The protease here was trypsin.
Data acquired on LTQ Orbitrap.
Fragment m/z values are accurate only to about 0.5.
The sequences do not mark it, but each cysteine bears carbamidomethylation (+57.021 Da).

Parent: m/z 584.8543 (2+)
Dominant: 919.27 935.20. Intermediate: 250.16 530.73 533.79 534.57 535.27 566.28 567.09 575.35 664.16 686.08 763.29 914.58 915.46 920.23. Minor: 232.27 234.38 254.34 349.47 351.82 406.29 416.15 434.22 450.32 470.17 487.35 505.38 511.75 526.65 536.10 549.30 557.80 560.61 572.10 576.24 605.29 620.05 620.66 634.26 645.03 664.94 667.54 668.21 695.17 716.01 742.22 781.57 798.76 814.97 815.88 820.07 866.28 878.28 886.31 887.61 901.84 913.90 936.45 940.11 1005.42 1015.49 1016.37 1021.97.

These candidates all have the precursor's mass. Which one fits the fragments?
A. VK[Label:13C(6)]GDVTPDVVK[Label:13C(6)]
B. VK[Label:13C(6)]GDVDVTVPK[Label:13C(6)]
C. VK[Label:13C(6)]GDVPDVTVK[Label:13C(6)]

(B)
Matched b and y fragment ions: 10 for A, 16 for B and 10 for C.

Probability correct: 0.99
What each peak is: y2 = 250.16 | y5 = 549.30 | y6 = 664.16 | y7 = 763.29 | y8 = 878.28 | y9 = 935.20 | y10 2+ = 535.27 | b6 = 620.05 | b9 = 919.27 | precursor-H2O 2+ = 575.35 | b9 isotope = 920.23